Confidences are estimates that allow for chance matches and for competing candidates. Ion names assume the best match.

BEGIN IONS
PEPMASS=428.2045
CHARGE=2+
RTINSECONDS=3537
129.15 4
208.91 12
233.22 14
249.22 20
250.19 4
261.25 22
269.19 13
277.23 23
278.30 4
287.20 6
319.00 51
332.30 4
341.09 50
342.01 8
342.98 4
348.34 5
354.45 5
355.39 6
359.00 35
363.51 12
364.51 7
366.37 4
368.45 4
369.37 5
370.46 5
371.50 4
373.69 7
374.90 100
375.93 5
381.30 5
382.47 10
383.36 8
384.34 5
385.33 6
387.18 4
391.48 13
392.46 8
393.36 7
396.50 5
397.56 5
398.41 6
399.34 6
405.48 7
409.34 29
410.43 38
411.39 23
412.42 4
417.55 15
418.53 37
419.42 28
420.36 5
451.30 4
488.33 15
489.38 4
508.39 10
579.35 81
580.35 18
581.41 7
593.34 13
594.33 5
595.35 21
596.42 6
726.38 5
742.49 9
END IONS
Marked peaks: none
Best candidate: no peptide assigned

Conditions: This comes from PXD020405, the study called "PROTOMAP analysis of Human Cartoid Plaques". Species sampled: Homo sapiens. 100 µg protein extract separated on 10% SDS-PAGE; each lane cut into 22 bands, in-gel trypsin digestion; label-free LC-MS/MS on LTQ or LTQ Orbitrap Velos. Sample conditions: material: carotid atherosclerotic plaque tissue; clinical group: carotid atherosclerosis; method: SDS-PAGE in-gel tryptic digest, label-free LC-MS/MS; fraction: gel band 6. The enzyme used for digestion was trypsin. Peptide fragmentation: CID. Fragment tolerance: 0.5 m/z.